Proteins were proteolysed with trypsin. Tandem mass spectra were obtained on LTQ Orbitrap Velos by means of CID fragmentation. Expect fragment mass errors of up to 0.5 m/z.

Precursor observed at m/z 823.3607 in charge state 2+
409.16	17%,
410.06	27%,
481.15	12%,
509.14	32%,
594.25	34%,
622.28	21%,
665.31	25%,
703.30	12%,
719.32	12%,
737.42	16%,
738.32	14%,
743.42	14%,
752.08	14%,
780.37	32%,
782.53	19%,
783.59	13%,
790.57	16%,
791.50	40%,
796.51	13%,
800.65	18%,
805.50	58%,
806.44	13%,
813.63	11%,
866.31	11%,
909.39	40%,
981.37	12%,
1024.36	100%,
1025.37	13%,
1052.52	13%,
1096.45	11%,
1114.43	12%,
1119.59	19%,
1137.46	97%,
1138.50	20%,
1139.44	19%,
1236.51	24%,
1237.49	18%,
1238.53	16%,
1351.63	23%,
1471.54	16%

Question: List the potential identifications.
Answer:
* M[+15.9949]FDVLDEDAGQAYR	very strong

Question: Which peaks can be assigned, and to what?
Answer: y9 = 1024.36 | y10 = 1137.46 | y8 = 909.39 | y5 = 594.25 | b4 = 509.14 | y7 = 780.37 | b3 = 410.06 | y6 = 665.31 | y11 = 1236.51 | y12 = 1351.63 | b5 = 622.28 | y10 M+1 = 1138.50 | b11 = 1237.49 | y3 = 409.16 | b11 M+1 = 1238.53 | b13 = 1471.54 | b6 = 737.42 | y9 M+1 = 1025.37 | b9 = 1052.52 | b8 = 981.37 | a4 = 481.15 | b6-H2O = 719.32 | b7 = 866.31

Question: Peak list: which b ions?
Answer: b3, b4, b5, b6, b7, b8, b9, b11 and b13.

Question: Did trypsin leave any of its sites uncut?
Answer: None.

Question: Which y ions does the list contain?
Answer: y3, y5, y6, y7, y8, y9, y10, y11 and y12.